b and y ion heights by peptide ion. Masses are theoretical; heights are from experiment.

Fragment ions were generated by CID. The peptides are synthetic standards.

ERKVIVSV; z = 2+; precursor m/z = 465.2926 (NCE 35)
205.118 <47> [y2]
286.151 <5> [b2]
304.187 <7> [y3]
363.237 <16> [b6++]
400.771 <55> [y7++]
406.753 <100> [b7++]
414.246 <5> [b3]
417.271 <7> [y4]
513.314 <10> [b4]
626.398 <31> [b5]
644.434 <2> [y6]
725.467 <78> [b6]
812.499 <10> [b7]

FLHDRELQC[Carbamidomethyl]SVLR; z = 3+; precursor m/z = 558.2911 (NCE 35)
175.119 <2> [y1]
261.160 <5> [b2]
288.203 <3> [y2]
387.271 <3> [y3]
398.219 <6> [b3]
399.698 <5> [b6++]
456.240 <9> [b7++]
474.303 <6> [y4]
513.246 <5> [b4]
520.270 <23> [b8++]
580.814 <8> [y9++]
600.285 <5> [b9++]
634.334 <20> [y5]
638.327 <36> [y10++]
643.801 <3> [b10++]
693.335 <2> [b11++]
706.857 <100> [y11++]
749.877 <2> [b12++]
762.393 <6> [y6]
763.399 <8> [y12++]
911.473 <3> [b7]

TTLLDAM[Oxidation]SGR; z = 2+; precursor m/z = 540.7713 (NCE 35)
175.119 <6> [y1]
203.103 <13> [b2]
232.140 <6> [y2]
316.187 <17> [b3]
319.172 <13> [y3]
383.182 <2> [y7++]
429.271 <21> [b4]
439.724 <83> [y8++]
466.208 <16> [y4]
490.247 <6> [y9++]
615.335 <6> [b6]
652.272 <100> [y6]
762.370 <5> [b7]
765.356 <75> [y7]
849.402 <6> [b8]
878.440 <51> [y8]
906.424 <3> [b9]

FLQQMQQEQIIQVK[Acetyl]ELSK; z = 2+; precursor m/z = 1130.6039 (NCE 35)
347.229 <2> [y3]
389.218 <7> [b3]
476.271 <26> [y4]
517.277 <7> [b4]
614.369 <7> [y10++]
646.377 <65> [y5]
648.317 <17> [b5]
678.890 <1> [y11++]
742.920 <6> [y12++]
745.445 <40> [y6]
776.376 <10> [b6]
872.469 <11> [y14++]
873.504 <100> [y7]
892.972 <12> [b14++]
904.435 <22> [b7]
936.498 <21> [y15++]
957.493 <7> [b15++]
986.588 <77> [y8]
1000.528 <32> [y16++]
1014.035 <6> [b16++]
1033.477 <27> [b8]
1057.551 <11> [b17++]
1099.672 <40> [y9]
1161.536 <19> [b9]
1227.731 <44> [y10]
1274.620 <55> [b10]
1356.773 <42> [y11]
1387.704 <57> [b11]
1484.832 <39> [y12]
1515.762 <16> [b12]
1612.891 <35> [y13]
1614.831 <43> [b13]
1743.931 <22> [y14]
1784.936 <11> [b14]
1871.990 <4> [y15]
1913.979 <6> [b15]

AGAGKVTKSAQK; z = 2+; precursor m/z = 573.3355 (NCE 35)
200.103 <1> [b3]
242.648 <1> [b6++]
257.124 <6> [b4]
275.171 <2> [y2]
346.208 <5> [y3]
357.219 <1> [b8++]
385.219 <7> [b5]
400.735 <1> [b9++]
433.241 <11> [y4]
436.253 <5> [b10++]
445.277 <7> [y8++]
473.788 <9> [y9++]
484.288 <16> [b6]
500.283 <12> [b11++]
509.306 <100> [y10++]
537.817 <12> [y11++]
561.336 <18> [y5]
585.336 <6> [b7]
662.383 <22> [y6]
713.430 <8> [b8]
761.452 <29> [y7]
800.462 <5> [b9]
871.500 <8> [b10]
889.547 <2> [y8]
946.568 <3> [y9]
999.558 <17> [b11]
1017.605 <7> [y10]

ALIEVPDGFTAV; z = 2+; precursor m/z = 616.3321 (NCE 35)
290.171 <3> [y3]
298.213 <4> [b3]
427.255 <15> [b4]
526.324 <76> [b5]
706.341 <100> [y7]
805.409 <19> [y8]
934.452 <6> [y9]
942.493 <7> [b9]
1043.541 <3> [b10]
1114.578 <6> [b11]

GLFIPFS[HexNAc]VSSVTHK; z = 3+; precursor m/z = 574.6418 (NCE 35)
171.113 <2> [b2]
318.181 <15> [b3]
431.265 <14> [b4]
646.330 <58> [y10++]
675.386 <12> [b6]
702.872 <25> [y11++]
776.406 <100> [y12++]

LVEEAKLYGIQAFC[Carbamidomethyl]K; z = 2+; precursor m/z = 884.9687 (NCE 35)
307.143 <13> [y2]
342.202 <8> [b3]
392.234 <2> [b7++]
412.210 <3> [y7++]
454.212 <21> [y3]
471.245 <12> [b4]
473.766 <3> [b8++]
493.742 <2> [y8++]
502.277 <5> [b9++]
525.249 <43> [y4]
542.282 <22> [b5]
550.284 <4> [y9++]
614.331 <14> [y10++]
622.848 <9> [b11++]
649.850 <12> [y11++]
653.308 <32> [y5]
658.366 <13> [b12++]
670.377 <20> [b6]
714.371 <30> [y12++]
731.901 <9> [b13++]
766.392 <27> [y6]
778.893 <30> [y13++]
783.461 <60> [b7]
811.916 <21> [b14++]
823.413 <99> [y7]
828.427 <31> [y14++]
946.524 <49> [b8]
986.476 <100> [y8]
1003.546 <7> [b9]
1099.560 <96> [y9]
1116.630 <34> [b10]
1227.655 <57> [y10]
1244.688 <17> [b11]
1298.693 <31> [y11]
1315.726 <16> [b12]
1427.735 <8> [y12]
1462.794 <17> [b13]
1556.778 <7> [y13]
1622.825 <14> [b14]